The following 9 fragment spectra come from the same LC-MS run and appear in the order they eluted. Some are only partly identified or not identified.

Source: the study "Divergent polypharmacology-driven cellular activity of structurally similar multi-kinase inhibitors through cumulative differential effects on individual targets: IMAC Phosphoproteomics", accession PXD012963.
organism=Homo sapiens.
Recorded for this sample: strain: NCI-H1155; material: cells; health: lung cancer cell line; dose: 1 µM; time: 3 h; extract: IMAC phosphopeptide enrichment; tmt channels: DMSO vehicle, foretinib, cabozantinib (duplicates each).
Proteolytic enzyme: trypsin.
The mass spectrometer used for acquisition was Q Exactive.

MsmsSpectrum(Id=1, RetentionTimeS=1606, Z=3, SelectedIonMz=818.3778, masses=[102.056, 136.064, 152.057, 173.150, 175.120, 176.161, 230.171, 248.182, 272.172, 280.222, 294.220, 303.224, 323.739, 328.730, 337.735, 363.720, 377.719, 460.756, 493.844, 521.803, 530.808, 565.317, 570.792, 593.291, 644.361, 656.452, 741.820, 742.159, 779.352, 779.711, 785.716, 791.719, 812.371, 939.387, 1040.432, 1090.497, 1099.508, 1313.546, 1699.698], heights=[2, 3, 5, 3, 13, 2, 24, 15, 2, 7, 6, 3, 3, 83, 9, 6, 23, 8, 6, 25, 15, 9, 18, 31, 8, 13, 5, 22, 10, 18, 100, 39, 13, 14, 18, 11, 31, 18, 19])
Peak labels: 175.120 y1, 593.291 y5, 779.352 y7, 939.387 y8, 1040.432 y9, 1313.546 y11, 1699.698 y15, 294.220 b1(2+), 377.719 b2(2+), 570.792 b6(2+), 656.452 b2-H3PO4, 328.730 b2-H3PO4(2+), 460.756 b4-H2O(2+), 521.803 b6-H3PO4(2+), 565.317 b7-H3PO4(2+), 785.716 parent-H3PO4(3+), 812.371 parent-H2O(3+), 102.056 immonium E, 230.171 cleaved tag
Proposed peptide: (tmt)-K(tmt)S(ph)PSSDSWTC(cam)ADTSTER
P(correct): 99%
Close rivals: none in contention
Modified residues: a TMT 6/10/11-plex tag on the N-terminus, a TMT 6/10/11-plex tag on K1, phosphorylation on S2 and carbamidomethylation on C10
Theoretical neutral mass: 2452.0983 Da
Order not shown by the fragments: P3-D6, S7-W8, A11-D12, T13-E16

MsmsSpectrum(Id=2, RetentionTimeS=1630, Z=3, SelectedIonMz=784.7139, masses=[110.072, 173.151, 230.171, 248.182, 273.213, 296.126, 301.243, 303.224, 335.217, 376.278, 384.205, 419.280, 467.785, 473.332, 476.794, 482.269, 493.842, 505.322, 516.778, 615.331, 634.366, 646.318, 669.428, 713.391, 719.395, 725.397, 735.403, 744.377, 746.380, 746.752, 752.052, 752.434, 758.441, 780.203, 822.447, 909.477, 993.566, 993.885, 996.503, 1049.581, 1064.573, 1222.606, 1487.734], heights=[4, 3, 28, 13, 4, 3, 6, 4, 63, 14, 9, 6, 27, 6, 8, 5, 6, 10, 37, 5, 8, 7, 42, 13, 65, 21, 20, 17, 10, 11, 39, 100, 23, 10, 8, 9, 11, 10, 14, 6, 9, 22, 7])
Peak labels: 376.278 y1, 505.322 y2, 634.366 y3, 735.403 y4, 822.447 y5, 909.477 y6, 996.503 y7, 1222.606 y9, 384.205 b4(2+), 482.269 b6(2+), 646.318 y10-H3PO4(2+), 1487.734 y12-H3PO4, 744.377 y12-H3PO4(2+), 669.428 b4-H3PO4, 335.217 b4-H3PO4(2+), 516.778 b7-H3PO4(2+), 752.052 parent-H3PO4(3+), 230.171 cleaved tag
Proposed peptide: (tmt)-SRLT(ph)PVS(ph)PESSSTEEK(tmt)
P(correct): 65%
Close rivals: (tmt)-S(ph)RLTPVS(ph)PESSSTEEK(tmt), 30%
Too few site-determining ions to place the modification firmly.

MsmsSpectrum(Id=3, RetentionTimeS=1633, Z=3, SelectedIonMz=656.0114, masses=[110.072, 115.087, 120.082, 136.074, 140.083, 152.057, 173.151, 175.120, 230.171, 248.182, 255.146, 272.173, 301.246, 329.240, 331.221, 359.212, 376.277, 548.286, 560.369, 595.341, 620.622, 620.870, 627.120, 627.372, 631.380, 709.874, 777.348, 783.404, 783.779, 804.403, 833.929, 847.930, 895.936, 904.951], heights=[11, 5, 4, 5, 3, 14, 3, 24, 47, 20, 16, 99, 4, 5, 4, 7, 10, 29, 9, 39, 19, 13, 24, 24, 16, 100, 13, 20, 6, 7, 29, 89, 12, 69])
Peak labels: 175.120 y1, 272.173 y2, 548.286 y4, 777.348 y6, 804.403 y11(2+), 359.212 b1, 595.341 b6(2+), 709.874 b8(2+), 783.404 b9(2+), 847.930 b10(2+), 255.146 y2-NH3, 331.221 a1, 120.082 immonium F, 230.171 cleaved tag
Proposed peptide: (tmt)-EC(cam)VVK(tmt)DNDFEPR
P(correct): 99%
Close rivals: none in contention
Modified residues: a TMT 6/10/11-plex tag on the N-terminus, carbamidomethylation on C2 and a TMT 6/10/11-plex tag on K5
Theoretical neutral mass: 1965.0032 Da
Order not shown by the fragments: C2-D6, N7-D8

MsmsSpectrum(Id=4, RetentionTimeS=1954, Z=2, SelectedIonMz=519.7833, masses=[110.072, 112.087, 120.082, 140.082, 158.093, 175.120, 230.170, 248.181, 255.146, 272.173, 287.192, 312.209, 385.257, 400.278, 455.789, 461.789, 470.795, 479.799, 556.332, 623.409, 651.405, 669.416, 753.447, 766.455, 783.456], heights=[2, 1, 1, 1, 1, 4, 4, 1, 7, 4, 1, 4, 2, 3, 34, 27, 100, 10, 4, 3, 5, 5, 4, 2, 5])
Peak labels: 175.120 y1, 272.173 y2, 385.257 y3, 287.192 b1, 400.278 b2, 158.093 y1-NH3, 255.146 y2-NH3, 556.332 b4-H3PO4, 669.416 b5-H3PO4, 470.795 parent-H3PO4(2+), 112.087 immonium R-NH3, 230.170 cleaved tag
Proposed peptide: (tmt)-GISS(ph)LPR
P(correct): 55%
Close rivals: (tmt)-GIS(ph)SLPR, 45%
Too few site-determining ions to place the modification firmly.

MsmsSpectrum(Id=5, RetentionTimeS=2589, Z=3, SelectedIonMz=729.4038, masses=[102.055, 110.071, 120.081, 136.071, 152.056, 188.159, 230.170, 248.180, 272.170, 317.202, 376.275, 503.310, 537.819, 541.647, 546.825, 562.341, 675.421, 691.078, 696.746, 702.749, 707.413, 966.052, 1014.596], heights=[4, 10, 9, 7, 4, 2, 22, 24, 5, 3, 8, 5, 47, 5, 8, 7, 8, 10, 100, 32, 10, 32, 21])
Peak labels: 376.275 y1, 562.341 y3, 675.421 y4, 1014.596 y7, 317.202 b1, 503.310 b5(2+), 537.819 b6-H3PO4(2+), 707.413 b9-H3PO4(2+), 696.746 parent-H3PO4(3+), 102.055 immonium E, 120.081 immonium F, 230.170 cleaved tag
Proposed peptide: (tmt)-SFSPK(tmt)S(ph)PLELGEK(tmt)
P(correct): 95%
Close rivals: none in contention
Modified residues: a TMT 6/10/11-plex tag on the N-terminus, a TMT 6/10/11-plex tag on K5, phosphorylation on S6 and a TMT 6/10/11-plex tag on K13
Theoretical neutral mass: 2185.2004 Da
Order not shown by the fragments: F2-K5, P7-E9, G11-E12

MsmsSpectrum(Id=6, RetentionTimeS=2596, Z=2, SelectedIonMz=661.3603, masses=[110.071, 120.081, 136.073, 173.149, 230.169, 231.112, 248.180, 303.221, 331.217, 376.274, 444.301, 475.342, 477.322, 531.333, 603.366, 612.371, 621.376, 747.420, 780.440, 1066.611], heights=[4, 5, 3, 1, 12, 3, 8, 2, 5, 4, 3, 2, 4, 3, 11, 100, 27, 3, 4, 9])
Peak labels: 376.274 y1, 477.322 y2, 331.217 b1, 444.301 b2, 531.333 b3, 780.440 y5-H3PO4, 747.420 b5-H3PO4, 303.221 a1, 612.371 parent-H3PO4(2+), 120.081 immonium F, 230.169 cleaved tag
Proposed peptide: (tmt)-TLSFS(ph)TK(tmt)
P(correct): 95%
Close rivals: none in contention
Modified residues: a TMT 6/10/11-plex tag on the N-terminus, phosphorylation on S5 and a TMT 6/10/11-plex tag on K7
Theoretical neutral mass: 1320.7096 Da
Order not shown by the fragments: F4-S5

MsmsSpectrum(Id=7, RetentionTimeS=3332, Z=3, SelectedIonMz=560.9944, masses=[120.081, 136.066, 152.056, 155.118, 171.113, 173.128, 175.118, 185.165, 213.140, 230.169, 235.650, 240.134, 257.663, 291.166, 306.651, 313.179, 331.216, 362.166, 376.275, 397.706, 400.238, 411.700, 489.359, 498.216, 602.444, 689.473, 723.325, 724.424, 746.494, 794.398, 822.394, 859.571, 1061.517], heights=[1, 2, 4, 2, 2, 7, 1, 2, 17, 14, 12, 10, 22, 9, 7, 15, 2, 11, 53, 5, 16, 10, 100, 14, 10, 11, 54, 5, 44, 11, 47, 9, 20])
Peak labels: 376.275 y1, 489.359 y2, 602.444 y3, 689.473 y4, 746.494 y5, 859.571 y6, 331.216 b1, 498.216 b2, 723.325 b4, 822.394 b5, 400.238 b2-H3PO4, 724.424 b5-H3PO4, 1061.517 b8-H2O, 794.398 a5, 171.113 int. LG, 230.169 cleaved tag
Proposed peptide: (tmt)-TS(ph)PQVLGSILK(tmt)
P(correct): 99%
Close rivals: none in contention
Modified residues: a TMT 6/10/11-plex tag on the N-terminus, phosphorylation on S2 and a TMT 6/10/11-plex tag on K11
Theoretical neutral mass: 1679.9629 Da
Order not shown by the fragments: P3-Q4

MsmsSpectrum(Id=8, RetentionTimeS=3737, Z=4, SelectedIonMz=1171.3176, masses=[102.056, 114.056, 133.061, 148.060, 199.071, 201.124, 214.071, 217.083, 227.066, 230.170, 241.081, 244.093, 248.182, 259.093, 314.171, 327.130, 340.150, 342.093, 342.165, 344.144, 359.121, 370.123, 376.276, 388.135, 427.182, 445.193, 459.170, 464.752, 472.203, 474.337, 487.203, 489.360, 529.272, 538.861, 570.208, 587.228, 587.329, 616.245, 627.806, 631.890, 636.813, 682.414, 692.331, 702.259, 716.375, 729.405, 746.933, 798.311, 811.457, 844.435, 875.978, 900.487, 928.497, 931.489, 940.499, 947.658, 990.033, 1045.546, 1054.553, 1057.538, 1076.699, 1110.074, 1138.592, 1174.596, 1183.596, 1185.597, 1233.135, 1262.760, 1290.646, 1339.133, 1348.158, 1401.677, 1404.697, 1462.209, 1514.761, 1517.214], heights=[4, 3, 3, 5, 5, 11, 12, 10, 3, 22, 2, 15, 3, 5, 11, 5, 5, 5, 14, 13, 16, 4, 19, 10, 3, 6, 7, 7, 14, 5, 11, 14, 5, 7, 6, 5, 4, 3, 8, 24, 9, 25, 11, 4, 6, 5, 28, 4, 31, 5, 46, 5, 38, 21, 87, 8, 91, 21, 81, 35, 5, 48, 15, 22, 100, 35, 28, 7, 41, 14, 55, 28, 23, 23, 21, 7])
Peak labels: 376.276 y1, 489.360 y2, 947.658 y4, 474.337 y4(2+), 1076.699 y5, 538.861 y5(2+), 631.890 y7(2+), 682.414 y8(2+), 746.933 y9(2+), 811.457 y10(2+), 875.978 y11(2+), 940.499 y12(2+), 990.033 y13(2+), 1054.553 y14(2+), 931.489 y12-H2O(2+), 1045.546 y14-H2O(2+), 1110.074 y15-H2O(2+), 199.071 int. SE-H2O, 217.083 int. SE, 241.081 int. EE-H2O, 244.093 int. DQ, 259.093 int. EE, 344.144 int. DID, 359.121 int. DQD, 370.123 int. EEE-H2O, 388.135 int. EEE, 445.193 int. SELD, 459.170 int. DLDD, 472.203 int. LDQD, 487.203 int. EEVE, 716.375 int. DNK(tmt)E, 729.405 int. NK(tmt)EQ, 102.056 immonium E, 230.170 cleaved tag
Proposed peptide: (ac)-MADIDNK(tmt)EQSELDQDLDDVEEVEEEETGEETK(tmt)LK(tmt)
P(correct): 90%
Close rivals: none in contention
Modified residues: acetylation on the N-terminus, a TMT 6/10/11-plex tag on K7, a TMT 6/10/11-plex tag on K32 and a TMT 6/10/11-plex tag on K34
Theoretical neutral mass: 4681.2420 Da
Order not shown by the fragments: M1-E20, G28-E29, T31-K32

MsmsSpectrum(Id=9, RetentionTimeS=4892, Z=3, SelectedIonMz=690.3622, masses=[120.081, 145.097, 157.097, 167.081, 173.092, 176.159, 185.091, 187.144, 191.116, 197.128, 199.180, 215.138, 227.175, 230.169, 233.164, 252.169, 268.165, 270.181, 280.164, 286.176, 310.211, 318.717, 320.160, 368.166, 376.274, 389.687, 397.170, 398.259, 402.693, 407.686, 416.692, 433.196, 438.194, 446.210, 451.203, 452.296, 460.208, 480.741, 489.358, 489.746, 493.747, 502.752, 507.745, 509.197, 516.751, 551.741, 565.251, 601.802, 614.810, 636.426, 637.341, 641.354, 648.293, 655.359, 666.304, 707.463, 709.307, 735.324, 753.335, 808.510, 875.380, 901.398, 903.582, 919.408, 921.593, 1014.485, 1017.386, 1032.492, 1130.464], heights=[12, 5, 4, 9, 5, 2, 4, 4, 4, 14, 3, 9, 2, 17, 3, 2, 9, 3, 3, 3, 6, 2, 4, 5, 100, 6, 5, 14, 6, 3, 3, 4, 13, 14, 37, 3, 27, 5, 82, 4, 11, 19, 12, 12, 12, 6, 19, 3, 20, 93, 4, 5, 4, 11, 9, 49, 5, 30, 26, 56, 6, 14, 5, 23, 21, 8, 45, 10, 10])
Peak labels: 376.274 y1, 489.358 y2, 636.426 y3, 318.717 y3(2+), 707.463 y4, 808.510 y5, 921.593 y6, 397.170 b1, 903.582 y6-H2O, 452.296 y6-H2O(2+), 398.259 b2-H3PO4, 565.251 b3-H3PO4, 666.304 b4-H3PO4, 753.335 b5-H3PO4, 1017.386 b7-H2O, 1130.464 b8-H2O, 145.097 int. TA-CO, 157.097 int. SP-CO, 167.081 int. SP-H2O, 173.092 int. TA, 185.091 int. SP, 187.144 int. LT-CO, 197.128 int. LT-H2O, 199.180 int. IL-CO, 215.138 int. LT, 227.175 int. IL, 268.165 int. LTA-H2O, 286.176 int. LTA, 320.160 int. TAF, 120.081 immonium F, 230.169 cleaved tag
Proposed peptide: (tmt)-S(ph)VS(ph)TSPSILTAFLK(tmt)
P(correct): 70%
Close rivals: (tmt)-S(ph)VSTS(ph)PSILTAFLK(tmt), 20%; (tmt)-S(ph)VST(ph)SPSILTAFLK(tmt), 5%
Too few site-determining ions to place the modification firmly.